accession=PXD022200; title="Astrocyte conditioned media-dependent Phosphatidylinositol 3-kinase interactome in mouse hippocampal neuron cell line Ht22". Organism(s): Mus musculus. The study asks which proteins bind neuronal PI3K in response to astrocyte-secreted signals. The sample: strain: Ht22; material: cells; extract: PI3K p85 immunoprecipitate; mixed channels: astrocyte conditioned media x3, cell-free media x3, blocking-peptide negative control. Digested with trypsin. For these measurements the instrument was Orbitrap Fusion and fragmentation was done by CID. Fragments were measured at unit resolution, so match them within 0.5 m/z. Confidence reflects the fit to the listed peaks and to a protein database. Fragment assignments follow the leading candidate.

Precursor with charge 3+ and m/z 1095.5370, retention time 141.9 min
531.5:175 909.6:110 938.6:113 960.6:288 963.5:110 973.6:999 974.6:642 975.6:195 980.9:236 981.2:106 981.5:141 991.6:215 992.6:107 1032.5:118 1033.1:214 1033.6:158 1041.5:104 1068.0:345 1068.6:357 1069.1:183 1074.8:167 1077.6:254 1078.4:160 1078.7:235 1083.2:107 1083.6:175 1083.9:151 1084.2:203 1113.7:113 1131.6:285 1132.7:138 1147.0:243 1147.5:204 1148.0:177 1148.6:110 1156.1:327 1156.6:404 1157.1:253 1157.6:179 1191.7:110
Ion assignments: 973.6: y9, 1074.8: y10 +T, 1131.6: y11 +G, 531.5: b2 +[iTRAQ8plex]-LL, 1191.7: b8, 991.6: b16++, 1077.6: b18++ +TA, 1156.6: b20++ +GT, 1113.7: y11-H2O, 1033.1: b17-H2O++, 1068.6: b18-H2O++, 974.6: y9 isotope, 1132.7: y11 isotope
Interpretation: [iTRAQ8plex]-LLPN[Deamidated]GDYLN[Deamidated]M[Oxidation]SPSEAGTAGTPPDFSAALR
Confidence: very low, 35%
Other possibilities: [iTRAQ8plex]-LLPN[Deamidated]GDYLNM[Oxidation]SPSEAGTAGTPPDFSAALR selected as M+1 (very low, 20%)